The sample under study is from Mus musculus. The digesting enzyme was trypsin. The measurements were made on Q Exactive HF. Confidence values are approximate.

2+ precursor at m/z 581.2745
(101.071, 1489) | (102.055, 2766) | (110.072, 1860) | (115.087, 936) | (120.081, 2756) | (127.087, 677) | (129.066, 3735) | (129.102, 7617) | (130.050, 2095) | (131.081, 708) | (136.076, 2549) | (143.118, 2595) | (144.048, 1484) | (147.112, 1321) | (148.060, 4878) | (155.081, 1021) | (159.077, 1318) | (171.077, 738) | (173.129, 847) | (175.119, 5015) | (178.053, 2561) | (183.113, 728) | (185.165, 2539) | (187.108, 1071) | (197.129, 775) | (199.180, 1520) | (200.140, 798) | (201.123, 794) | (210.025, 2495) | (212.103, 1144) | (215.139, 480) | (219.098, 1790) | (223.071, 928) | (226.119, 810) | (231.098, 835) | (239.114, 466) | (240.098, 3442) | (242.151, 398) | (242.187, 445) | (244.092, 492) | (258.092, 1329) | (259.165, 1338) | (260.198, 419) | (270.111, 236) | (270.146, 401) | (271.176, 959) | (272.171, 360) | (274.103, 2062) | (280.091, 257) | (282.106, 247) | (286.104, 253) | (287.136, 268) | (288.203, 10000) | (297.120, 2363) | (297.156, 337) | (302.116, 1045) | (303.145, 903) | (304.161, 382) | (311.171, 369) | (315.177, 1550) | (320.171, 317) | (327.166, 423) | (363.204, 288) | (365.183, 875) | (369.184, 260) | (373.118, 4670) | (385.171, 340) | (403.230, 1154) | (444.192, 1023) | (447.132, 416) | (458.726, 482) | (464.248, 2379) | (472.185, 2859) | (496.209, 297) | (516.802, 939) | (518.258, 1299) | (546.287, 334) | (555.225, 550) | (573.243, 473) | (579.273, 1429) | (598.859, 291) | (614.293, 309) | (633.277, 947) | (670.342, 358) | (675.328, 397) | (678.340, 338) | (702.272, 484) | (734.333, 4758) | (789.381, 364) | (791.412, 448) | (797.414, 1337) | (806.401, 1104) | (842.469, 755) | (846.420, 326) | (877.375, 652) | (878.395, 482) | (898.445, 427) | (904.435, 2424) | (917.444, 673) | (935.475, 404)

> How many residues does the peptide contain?
It has 10 residues.

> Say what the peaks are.
ion	m/z
y2	288.203
y1	175.119
y6	734.333
b2-H2O	240.098
a1	102.055
y8	904.435
b3-H2O	297.120
imm Q	101.071
y4	518.258
y3	403.230
y2-NH3	271.176
y5	633.277
a3	287.136

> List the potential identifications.
EQGITDDDLR [0.99]

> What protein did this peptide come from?
Terminal uridylyltransferase 4 (Tut4, B2RX14), residues 385 to 394.

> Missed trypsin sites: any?
No.

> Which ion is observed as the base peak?
The peak at m/z 288.203 is y2: the last 2 residues (LR), charge 1+.

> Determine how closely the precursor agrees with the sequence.
The m/z calculates to 581.2727, so the error is +3.0 ppm.